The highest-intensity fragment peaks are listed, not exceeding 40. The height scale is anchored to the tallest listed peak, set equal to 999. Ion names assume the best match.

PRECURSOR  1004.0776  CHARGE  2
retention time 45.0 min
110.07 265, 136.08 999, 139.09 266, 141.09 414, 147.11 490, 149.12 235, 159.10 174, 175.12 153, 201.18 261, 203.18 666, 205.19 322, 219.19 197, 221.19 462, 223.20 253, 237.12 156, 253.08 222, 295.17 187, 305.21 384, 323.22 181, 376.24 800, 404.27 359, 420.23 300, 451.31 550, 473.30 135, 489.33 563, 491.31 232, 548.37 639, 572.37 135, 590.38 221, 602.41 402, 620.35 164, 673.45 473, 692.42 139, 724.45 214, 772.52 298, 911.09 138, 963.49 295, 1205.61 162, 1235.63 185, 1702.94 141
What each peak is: 451.31 (y1); 548.37 (y2); 692.42 (y4); 1235.63 (y9); 376.24 (b1); 489.33 (b2); 602.41 (b3); 673.45 (b4); 772.52 (b5)
Best hit: [iTRAQ8plex]-AILAVGGWNEGSPK[iTRAQ8plex] [0.99]
PTMs: an iTRAQ 8-plex tag on the N-terminus and an iTRAQ 8-plex tag on K14; Molecular formula: C77[13C]14H147N23[15N]2O25; Calculated mass: 2006.1410 Da; Precursor error: -0.2 ppm; Matched intensity: 32%; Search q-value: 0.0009; Measured neutral mass: 2006.141 Da

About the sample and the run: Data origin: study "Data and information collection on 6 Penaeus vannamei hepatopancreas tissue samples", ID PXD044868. Source species: Penaeus vannamei. Sample conditions: material: hepatopancreas; treatment: white spot syndrome virus infection; time: 12 h post infection. The enzyme used for digestion was trypsin. The mass spectrometer was Q Exactive HF.